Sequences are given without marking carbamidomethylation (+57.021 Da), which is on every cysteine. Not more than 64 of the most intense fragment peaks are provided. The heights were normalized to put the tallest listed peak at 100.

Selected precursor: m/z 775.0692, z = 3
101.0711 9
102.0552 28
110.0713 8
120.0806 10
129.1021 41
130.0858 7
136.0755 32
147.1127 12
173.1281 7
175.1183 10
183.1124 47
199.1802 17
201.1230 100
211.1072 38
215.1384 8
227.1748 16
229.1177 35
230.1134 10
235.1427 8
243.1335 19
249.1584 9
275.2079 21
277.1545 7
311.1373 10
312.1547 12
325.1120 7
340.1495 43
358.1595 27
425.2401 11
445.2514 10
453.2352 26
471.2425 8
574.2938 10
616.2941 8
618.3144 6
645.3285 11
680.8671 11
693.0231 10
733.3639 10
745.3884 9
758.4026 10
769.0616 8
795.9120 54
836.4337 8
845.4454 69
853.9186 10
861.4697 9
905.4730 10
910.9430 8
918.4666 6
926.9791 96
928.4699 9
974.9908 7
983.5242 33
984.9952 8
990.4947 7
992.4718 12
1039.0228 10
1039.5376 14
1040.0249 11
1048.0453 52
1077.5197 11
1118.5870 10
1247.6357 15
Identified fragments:
a2: 201.1230
y15^2: 926.9791
y14^2: 845.4454
b13^2: 795.9120
y17^2: 1048.0453
b3-H2O: 340.1495
y1-H2O: 129.1021
b2-H2O: 211.1072
b2: 229.1177
y16^2: 983.5242
immonium Y: 136.0755
a1: 102.0552
b3: 358.1595
b4-H2O: 453.2352
y2: 275.2079
int EL: 243.1335
y10: 1247.6357
y17-NH3^2: 1039.5376
y1: 147.1127
y11^2: 680.8671
y17-H2O^2: 1039.0228
b6: 733.3639
y9: 1118.5870
int LY-CO: 249.1584
y12^2: 745.3884
y7: 861.4697
y14-H2O^2: 836.4337
b5-H2O: 616.2941
int EL-CO: 215.1384
b4: 471.2425
p-H2O^3: 769.0616
int LY: 277.1545
y8: 990.4947
y1-NH3: 130.0858
y16-NH3^2: 974.9908
y15-NH3^2: 918.4666
Top hit: EVELYVTEIEKEKEEAEKK
Reliability: high
Next best: nothing close
Mods: none
Molecular formula: C102H167N23O38
Precursor error: +0.7 ppm
Explained intensity: 74%
Cleavages seen: 14 of 18
Protein match: Proteasome subunit alpha-type 8 (PSMA8, Q8TAA3)
Residues: 232-250
Observed mass: 2322.186 Da
Residues the ladder does not order: E1-V2, E14-E17

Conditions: The sample material stems from Homo sapiens. Protease: trypsin. Fragmentation method: HCD.